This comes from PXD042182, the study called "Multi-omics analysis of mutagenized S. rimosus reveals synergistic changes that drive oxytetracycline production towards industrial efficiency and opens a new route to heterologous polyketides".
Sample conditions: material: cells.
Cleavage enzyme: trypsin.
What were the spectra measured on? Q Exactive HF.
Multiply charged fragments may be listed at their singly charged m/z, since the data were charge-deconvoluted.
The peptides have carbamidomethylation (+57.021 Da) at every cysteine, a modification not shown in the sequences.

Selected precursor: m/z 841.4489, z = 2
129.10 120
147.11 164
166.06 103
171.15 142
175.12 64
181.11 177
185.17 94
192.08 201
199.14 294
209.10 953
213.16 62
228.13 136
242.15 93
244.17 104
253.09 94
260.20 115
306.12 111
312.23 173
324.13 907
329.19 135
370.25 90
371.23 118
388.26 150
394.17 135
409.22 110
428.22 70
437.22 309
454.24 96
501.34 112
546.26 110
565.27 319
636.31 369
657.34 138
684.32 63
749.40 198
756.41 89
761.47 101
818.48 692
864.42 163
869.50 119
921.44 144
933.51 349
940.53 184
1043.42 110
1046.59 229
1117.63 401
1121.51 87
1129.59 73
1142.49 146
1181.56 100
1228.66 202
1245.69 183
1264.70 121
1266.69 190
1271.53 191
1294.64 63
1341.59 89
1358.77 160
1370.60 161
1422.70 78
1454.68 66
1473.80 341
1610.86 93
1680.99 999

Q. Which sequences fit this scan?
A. AHDLQAIDGPYLQIK - 99%

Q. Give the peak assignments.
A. 129.10 y1-H2O; 147.11 y1; 181.11 a2; 209.10 b2; 242.15 int. LQ; 253.09 int. HD; 260.20 y2; 306.12 b3-H2O; 324.13 b3; 370.25 y3-H2O; 371.23 y3-NH3; 388.26 y3; 409.22 a4; 428.22 int. DLQA; 437.22 b4; 501.34 y4; 565.27 b5; 636.31 b6; 749.40 b7; 818.48 y7; 864.42 b8; 921.44 b9; 933.51 y8; 1046.59 y9; 1117.63 y10; 1181.56 b11; 1228.66 y11-NH3; 1245.69 y11; 1294.64 b12; 1358.77 y12; 1422.70 b13; 1473.80 y13; 1610.86 y14

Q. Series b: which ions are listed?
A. b2, b3, b4, b5, b6, b7, b8, b9, b11, b12 and b13.